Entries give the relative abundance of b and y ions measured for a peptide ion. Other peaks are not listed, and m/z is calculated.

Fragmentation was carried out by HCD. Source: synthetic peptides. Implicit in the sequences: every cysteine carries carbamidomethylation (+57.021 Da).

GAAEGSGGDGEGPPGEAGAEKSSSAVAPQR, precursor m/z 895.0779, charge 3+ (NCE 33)
129.066;34(b2) 175.119;14(y1) 200.103;65(b3) 303.178;2(y2)
329.146;21(b4) 386.167;7(b5) 400.230;60(y3) 471.267;44(y4)
473.199;6(b6) 515.786;11(y10^2) 530.221;3(b7) 570.336;15(y5)
580.307;9(y11^2) 587.242;2(b8) 615.826;3(y12^2) 641.373;14(y6)
644.336;14(y13^2) 679.855;18(y14^2) 702.269;4(b9) 728.405;15(y7)
744.376;4(y15^2) 759.290;1(b10) 772.887;9(y16^2) 815.437;20(y8)
821.413;30(y17^2) 869.940;100(y18^2) 898.450;94(y19^2) 902.469;36(y9)
945.354;2(b12) 962.972;8(y20^2) 991.482;34(y21^2) 1030.564;14(y10)
1048.996;10(y22^2) 1077.506;15(y23^2) 1106.017;26(y24^2) 1149.533;13(y25^2)
1159.607;9(y11) 1178.044;28(y26^2) 1230.644;4(y12) 1242.565;5(y27^2)
1278.084;2(y28^2) 1287.665;13(y13) 1358.702;13(y14) 1487.745;2(y15)
1544.766;4(y16) 1641.819;9(y17) 1738.872;1(y18) 1795.893;1(y19)

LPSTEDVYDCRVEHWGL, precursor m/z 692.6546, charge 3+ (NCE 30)
132.102;27(y1) 189.123;12(y2) 211.144;47(b2) 298.176;11(b3)
375.203;37(y3) 399.224;5(b4) 512.262;30(y4) 528.756;66(y8^2)
586.269;7(y9^2) 641.304;5(y5) 643.293;27(b6) 667.801;15(y10^2)
717.335;25(y11^2) 718.330;9(b12^2) 774.849;25(y12^2) 782.851;10(b13^2)
839.370;39(y13^2) 851.380;26(b14^2) 889.894;44(y14^2) 933.410;100(y15^2)
981.936;35(y16^2) 1020.452;7(b9) 1056.504;14(y8) 1334.595;11(y10)

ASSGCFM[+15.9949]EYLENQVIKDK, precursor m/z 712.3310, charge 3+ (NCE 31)
147.113;68(y1) 159.076;73(b2) 262.140;47(y2) 390.235;66(y3)
422.748;13(y7^2) 487.269;19(y8^2) 503.319;54(y4) 543.811;16(y9^2)
602.387;26(y5) 625.343;20(y10^2) 689.864;27(y11^2) 763.382;49(y12^2)
836.916;100(y13^2) 844.489;32(y7) 916.932;40(y14^2) 945.442;85(y15^2)
973.531;43(y8) 988.958;77(y16^2) 1086.615;35(y9) 1249.679;26(y10)
1378.721;15(y11)